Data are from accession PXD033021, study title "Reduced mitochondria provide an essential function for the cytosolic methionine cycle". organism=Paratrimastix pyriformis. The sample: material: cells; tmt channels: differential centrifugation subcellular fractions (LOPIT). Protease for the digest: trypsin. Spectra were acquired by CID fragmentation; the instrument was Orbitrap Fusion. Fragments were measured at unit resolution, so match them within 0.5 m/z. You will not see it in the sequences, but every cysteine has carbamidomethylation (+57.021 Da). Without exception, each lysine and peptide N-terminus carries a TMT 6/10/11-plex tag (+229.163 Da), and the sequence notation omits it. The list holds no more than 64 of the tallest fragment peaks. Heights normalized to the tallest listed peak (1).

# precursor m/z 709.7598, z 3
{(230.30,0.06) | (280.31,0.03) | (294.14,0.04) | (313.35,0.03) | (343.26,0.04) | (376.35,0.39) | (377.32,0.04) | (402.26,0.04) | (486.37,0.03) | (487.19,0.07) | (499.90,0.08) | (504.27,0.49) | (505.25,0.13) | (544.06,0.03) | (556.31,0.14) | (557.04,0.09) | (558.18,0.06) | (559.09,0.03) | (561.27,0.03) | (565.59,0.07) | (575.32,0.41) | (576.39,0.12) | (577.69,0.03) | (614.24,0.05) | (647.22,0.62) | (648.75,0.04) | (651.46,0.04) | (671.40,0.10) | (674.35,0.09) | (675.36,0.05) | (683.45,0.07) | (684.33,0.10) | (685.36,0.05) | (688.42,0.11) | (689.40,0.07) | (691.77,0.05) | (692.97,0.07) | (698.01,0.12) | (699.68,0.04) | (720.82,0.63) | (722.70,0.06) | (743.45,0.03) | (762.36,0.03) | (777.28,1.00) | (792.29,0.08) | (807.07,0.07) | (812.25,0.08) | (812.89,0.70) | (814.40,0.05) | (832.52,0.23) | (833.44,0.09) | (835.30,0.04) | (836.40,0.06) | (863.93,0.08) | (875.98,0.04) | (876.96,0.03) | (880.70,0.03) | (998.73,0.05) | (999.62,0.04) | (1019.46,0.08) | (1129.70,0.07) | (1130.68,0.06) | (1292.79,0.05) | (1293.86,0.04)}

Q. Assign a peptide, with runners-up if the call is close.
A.
#1 IAFLSAPSLYFLAQK (confidence 99%)

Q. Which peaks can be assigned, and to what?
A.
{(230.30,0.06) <?> | (280.31,0.03) <?> | (294.14,0.04) <?> | (313.35,0.03) <?> | (343.26,0.04) <b1> | (376.35,0.39) <y1> | (377.32,0.04) <y1 M+1> | (402.26,0.04) <?> | (486.37,0.03) <y2-18> | (487.19,0.07) <?> | (499.90,0.08) <?> | (504.27,0.49) <y2> | (505.25,0.13) <y2 M+1> | (544.06,0.03) <?> | (556.31,0.14) <y7(2+) or b9-18(2+)> | (557.04,0.09) <?> | (558.18,0.06) <?> | (559.09,0.03) <?> | (561.27,0.03) <b3> | (565.59,0.07) <?> | (575.32,0.41) <y3> | (576.39,0.12) <y3 M+1> | (577.69,0.03) <?> | (614.24,0.05) <?> | (647.22,0.62) <b10(2+)> | (648.75,0.04) <?> | (651.46,0.04) <?> | (671.40,0.10) <y4-17> | (674.35,0.09) <b4> | (675.36,0.05) <?> | (683.45,0.07) <?> | (684.33,0.10) <y10(2+)> | (685.36,0.05) <?> | (688.42,0.11) <y4> | (689.40,0.07) <?> | (691.77,0.05) <?> | (692.97,0.07) <?> | (698.01,0.12) <?> | (699.68,0.04) <?> | (720.82,0.63) <b11(2+)> | (722.70,0.06) <?> | (743.45,0.03) <b5-18> | (762.36,0.03) <?> | (777.28,1.00) <b12(2+)> | (792.29,0.08) <?> | (807.07,0.07) <?> | (812.25,0.08) <?> | (812.89,0.70) <b13(2+)> | (814.40,0.05) <?> | (832.52,0.23) <b6> | (833.44,0.09) <b6 M+1> | (835.30,0.04) <?> | (836.40,0.06) <?> | (863.93,0.08) <?> | (875.98,0.04) <?> | (876.96,0.03) <?> | (880.70,0.03) <?> | (998.73,0.05) <?> | (999.62,0.04) <?> | (1019.46,0.08) <?> | (1129.70,0.07) <b9> | (1130.68,0.06) <b9 M+1> | (1292.79,0.05) <b10> | (1293.86,0.04) <b10 M+1>}

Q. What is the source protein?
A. N-6 adenine-specific DNA methylase (PAPYR_4264, A0ABQ8UL53), residues 73 to 87.